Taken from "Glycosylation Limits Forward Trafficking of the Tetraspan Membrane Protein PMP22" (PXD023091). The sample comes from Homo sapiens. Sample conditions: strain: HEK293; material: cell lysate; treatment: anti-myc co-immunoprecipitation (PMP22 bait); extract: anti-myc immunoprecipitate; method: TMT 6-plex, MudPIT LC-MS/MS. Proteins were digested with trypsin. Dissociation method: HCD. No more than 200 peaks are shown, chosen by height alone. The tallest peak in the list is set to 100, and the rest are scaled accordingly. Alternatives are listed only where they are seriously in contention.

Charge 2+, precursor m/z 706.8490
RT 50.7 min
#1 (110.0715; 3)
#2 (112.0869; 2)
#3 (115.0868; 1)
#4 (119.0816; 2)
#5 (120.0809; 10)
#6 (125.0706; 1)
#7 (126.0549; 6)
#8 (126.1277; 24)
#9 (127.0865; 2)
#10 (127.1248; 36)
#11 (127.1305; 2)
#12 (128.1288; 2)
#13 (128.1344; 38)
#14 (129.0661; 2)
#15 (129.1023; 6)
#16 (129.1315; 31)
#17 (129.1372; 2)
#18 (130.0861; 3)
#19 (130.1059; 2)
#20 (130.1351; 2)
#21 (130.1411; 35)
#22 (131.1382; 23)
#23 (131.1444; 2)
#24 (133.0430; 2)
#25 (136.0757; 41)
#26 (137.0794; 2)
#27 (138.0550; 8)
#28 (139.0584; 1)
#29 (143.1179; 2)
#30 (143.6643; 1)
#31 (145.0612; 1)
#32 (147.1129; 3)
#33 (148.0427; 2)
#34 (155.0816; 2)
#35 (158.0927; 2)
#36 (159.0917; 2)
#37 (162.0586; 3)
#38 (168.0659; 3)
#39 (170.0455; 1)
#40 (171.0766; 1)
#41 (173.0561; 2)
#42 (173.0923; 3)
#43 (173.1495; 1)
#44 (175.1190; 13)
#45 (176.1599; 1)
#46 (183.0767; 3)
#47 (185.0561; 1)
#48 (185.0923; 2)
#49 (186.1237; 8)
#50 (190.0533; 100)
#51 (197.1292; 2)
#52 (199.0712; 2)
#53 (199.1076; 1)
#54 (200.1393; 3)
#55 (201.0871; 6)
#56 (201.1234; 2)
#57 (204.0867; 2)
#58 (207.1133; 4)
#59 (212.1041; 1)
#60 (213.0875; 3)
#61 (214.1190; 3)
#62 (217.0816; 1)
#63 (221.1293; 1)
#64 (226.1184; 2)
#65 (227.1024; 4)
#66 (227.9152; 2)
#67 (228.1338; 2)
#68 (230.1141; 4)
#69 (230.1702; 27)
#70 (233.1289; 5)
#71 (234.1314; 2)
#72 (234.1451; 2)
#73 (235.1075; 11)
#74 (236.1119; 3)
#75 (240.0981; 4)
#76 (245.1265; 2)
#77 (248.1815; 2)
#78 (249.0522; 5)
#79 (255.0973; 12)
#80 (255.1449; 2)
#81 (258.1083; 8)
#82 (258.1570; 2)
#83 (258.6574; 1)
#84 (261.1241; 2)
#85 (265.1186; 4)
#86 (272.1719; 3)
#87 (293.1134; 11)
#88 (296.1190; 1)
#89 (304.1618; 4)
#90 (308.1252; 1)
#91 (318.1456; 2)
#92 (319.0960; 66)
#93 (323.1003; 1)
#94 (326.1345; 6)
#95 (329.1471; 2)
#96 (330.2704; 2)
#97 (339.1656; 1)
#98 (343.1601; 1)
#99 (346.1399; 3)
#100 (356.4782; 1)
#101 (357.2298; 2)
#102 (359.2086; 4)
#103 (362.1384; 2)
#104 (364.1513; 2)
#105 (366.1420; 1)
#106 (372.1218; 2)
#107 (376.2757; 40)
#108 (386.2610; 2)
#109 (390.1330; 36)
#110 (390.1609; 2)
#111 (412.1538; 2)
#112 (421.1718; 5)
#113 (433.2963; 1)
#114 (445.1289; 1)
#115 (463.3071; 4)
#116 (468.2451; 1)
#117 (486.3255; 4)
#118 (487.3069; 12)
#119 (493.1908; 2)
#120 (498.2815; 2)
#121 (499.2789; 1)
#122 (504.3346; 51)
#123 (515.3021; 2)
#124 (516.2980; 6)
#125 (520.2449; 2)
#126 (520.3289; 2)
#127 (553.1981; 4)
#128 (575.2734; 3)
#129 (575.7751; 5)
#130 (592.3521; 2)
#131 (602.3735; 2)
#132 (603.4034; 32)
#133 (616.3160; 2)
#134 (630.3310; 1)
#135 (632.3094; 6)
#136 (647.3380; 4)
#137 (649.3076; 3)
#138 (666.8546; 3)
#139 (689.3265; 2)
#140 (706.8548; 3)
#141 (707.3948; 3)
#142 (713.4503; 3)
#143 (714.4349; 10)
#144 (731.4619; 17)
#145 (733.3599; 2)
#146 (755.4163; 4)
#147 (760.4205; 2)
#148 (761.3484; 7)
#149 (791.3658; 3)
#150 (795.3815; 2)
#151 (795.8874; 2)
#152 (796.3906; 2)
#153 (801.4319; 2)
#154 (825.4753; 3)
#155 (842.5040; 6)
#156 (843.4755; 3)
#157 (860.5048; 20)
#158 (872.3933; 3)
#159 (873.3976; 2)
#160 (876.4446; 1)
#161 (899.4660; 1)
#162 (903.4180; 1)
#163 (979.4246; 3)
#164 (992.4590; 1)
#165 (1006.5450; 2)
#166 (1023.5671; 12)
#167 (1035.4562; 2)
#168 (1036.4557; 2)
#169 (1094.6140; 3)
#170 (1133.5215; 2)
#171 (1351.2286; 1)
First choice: (+42.01)-M(+15.99)EAYEQVQK(+229.16)
How sure: firm
PTMs: acetylation on the N-terminus, oxidation on M1 and a TMT 6/10/11-plex tag on K9; Elemental formula: C58[13C]4H98N13[15N]O21S; Monoisotopic mass: 1411.6856 Da; Mass error: -1.5 ppm; Intensity explained: 72%; Cleavages seen: 8 of 8; From protein: Protein FAM32A (FAM32A, Q9Y421); Location: 1-9
Matched peaks: {"190.0533": "b1", "319.0960": "b2", "504.3346": "y2", "136.0757": "Y immonium", "376.2757": "y1", "128.1344": "reporter ion", "390.1330": "b3", "127.1248": "reporter ion", "130.1411": "reporter ion", "603.4034": "y3", "129.1315": "reporter ion", "230.1702": "cleaved tag", "126.1277": "reporter ion", "131.1382": "reporter ion", "860.5048": "y5", "731.4619": "y4", "487.3069": "y2-NH3", "255.0973": "b2-CH4SO", "1023.5671": "y6", "235.1075": "int(AY)", "293.1134": "int(YE)", "714.4349": "y4-NH3", "258.1083": "int(EQ)", "326.1345": "b3-CH4SO", "201.0871": "int(EA)", "421.1718": "int(YEQ)", "240.0981": "int(EQ-H2O)", "230.1141": "int(EQ-CO)", "207.1133": "int(AY-CO)", "486.3255": "y2-H2O", "265.1186": "int(YE-CO)", "553.1981": "b4", "706.8548": "precursor 2+", "162.0586": "a1", "173.0923": "int(EA-CO)", "1094.6140": "y7", "713.4503": "y4-H2O", "346.1399": "int(EAY-H2O)", "200.1393": "int(QV-CO)", "183.0767": "int(EA-H2O)", "236.1119": "int(AY) isotope", "843.4755": "y5-NH3", "130.1351": "reporter ion", "364.1513": "int(EAY)", "372.1218": "b3-H2O", "1006.5450": "y6-NH3", "137.0794": "Y immonium isotope", "128.1288": "reporter ion", "493.1908": "int(EAYE)", "131.1444": "reporter ion", "228.1338": "int(QV)", "362.1384": "a3", "129.1372": "reporter ion", "127.1305": "reporter ion"}